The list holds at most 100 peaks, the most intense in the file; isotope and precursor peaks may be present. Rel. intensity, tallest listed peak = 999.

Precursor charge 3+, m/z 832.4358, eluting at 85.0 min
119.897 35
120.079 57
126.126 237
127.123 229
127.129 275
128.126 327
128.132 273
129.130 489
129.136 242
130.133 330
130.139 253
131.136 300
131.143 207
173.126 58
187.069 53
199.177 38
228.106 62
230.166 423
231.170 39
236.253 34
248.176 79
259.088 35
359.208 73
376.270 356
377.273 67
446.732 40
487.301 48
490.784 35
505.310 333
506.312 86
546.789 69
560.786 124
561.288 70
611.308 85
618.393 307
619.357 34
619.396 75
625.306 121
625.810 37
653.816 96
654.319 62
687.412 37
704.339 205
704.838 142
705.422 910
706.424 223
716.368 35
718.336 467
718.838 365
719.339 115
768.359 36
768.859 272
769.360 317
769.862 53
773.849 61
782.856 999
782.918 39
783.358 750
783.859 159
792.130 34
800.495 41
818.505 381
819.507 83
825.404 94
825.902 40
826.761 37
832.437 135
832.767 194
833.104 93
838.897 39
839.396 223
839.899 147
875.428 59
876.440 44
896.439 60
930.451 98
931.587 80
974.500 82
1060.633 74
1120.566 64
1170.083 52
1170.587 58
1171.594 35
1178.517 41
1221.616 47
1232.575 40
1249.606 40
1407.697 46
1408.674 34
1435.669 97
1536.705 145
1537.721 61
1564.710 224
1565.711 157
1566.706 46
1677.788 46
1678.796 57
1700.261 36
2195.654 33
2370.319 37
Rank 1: [TMT6plex]-EFRETVEEGEEIISLEK[TMT6plex]
Probability: 0.99
Modified residues: a TMT 6/10/11-plex tag on the N-terminus and a TMT 6/10/11-plex tag on K17
Formula: C104[13C]8H181N23[15N]2O38
Mass error: -14.1 ppm
Explained intensity: 84%
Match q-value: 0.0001
Taxon: Mus musculus
Matched peaks:
  782.856 b11++
  705.422 y4
  783.358 b11++ 13C
  129.130 reporter ion
  718.336 b10++
  230.166 cleaved tag
  818.505 y5
  718.838 b10++ 13C
  376.270 y1
  505.310 y2
  130.133 reporter ion
  128.126 reporter ion
  618.393 y3
  131.136 reporter ion
  127.129 reporter ion
  128.132 reporter ion
  130.139 reporter ion
  129.136 reporter ion
  126.126 reporter ion
  127.123 reporter ion
  1564.710 b11
  839.396 b12++
  706.424 y4 13C
  131.143 reporter ion
  832.767 p+++ 13C
  783.859 b11++ 13C2
  1565.711 b11 13C
  839.899 b12++ 13C
  1536.705 a11
  832.437 p+++
  560.786 b7++
  625.306 b8++
  719.339 b10++ 13C2
  930.451 b14-H2O++
  1435.669 b10
  653.816 b9++
  833.104 p+++ 13C2
  506.312 y2 13C
  819.507 y5 13C
  974.500 b6-NH3
  931.587 y6
  619.396 y3 13C
  1060.633 y7
  359.208 b1
  561.288 b7++ 13C
  377.273 y1 13C
  1120.566 b7
  654.319 b9++ 13C
  773.849 b11-H2O++
  1537.721 a11 13C
  875.428 b5-NH3
  120.079 imm F
  1678.796 b12 13C
  187.069 EG internal
  487.301 y2-H2O
  1221.616 a8
  1677.788 b12
  1566.706 b11 13C2
  800.495 y5-H2O
  1232.575 b8-NH3
  446.732 b5++
  1249.606 b8
  231.170 cleaved tag 13C
  625.810 b8++ 13C
  687.412 y4-H2O
  826.761 p-NH3+++
  259.088 EE internal

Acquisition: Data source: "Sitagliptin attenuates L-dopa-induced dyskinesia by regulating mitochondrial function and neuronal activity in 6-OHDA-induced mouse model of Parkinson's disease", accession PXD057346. Origin (species): Mus musculus. Sample details: run type: fraction series; material: striatum; mixed conditions: vehicle + L-dopa and sitagliptin + L-dopa; fraction: fraction 01. The protease here was trypsin. MS2 spectra: HCD, acquired on Orbitrap Exploris 240.